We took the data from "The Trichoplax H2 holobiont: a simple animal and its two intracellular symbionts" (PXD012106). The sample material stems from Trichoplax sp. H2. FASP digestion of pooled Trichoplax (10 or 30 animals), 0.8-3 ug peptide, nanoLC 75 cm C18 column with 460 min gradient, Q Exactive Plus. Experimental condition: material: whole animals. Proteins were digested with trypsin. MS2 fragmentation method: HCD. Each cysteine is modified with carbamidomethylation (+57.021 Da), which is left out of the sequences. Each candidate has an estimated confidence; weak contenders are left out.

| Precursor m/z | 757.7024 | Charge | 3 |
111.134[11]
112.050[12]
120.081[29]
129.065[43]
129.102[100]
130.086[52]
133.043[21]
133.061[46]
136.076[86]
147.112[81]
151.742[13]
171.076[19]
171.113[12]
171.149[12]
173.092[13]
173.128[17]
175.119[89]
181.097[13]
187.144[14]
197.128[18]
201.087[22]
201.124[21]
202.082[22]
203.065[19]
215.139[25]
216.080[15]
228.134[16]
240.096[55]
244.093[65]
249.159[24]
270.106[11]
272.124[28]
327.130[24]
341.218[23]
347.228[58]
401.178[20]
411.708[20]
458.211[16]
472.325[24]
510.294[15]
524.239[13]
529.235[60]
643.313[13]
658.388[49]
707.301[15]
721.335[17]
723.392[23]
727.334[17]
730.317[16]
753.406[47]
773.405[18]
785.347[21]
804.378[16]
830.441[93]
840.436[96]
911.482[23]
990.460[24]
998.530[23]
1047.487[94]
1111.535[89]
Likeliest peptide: REDQPTIVGDIGCGDADAIIR [almost certain, 99%]
PTMs: only the fixed ones
Molecular formula: C93H155N29O35S
Precursor error: -4.7 ppm
Bonds covered: 12 of 20
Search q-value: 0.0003
Protein match: Methyltransferase domain-containing protein (TRIADDRAFT_61334, B3SAP7)
Residues: 49-69
Fragment annotation: 175.12: y1, 472.33: y4, 658.39: y6, 773.41: y7, 830.44: y8, 990.46: y9, 1047.49: y10, 524.24: y10^2, 401.18: b3, 529.24: b4, 727.33: b6, 840.44: b7, 1111.54: b10, 721.34: b13^2, 411.71: b7-H2O^2, 244.09: int GDA, 272.12: int VGD, 133.04: immonium C(cam)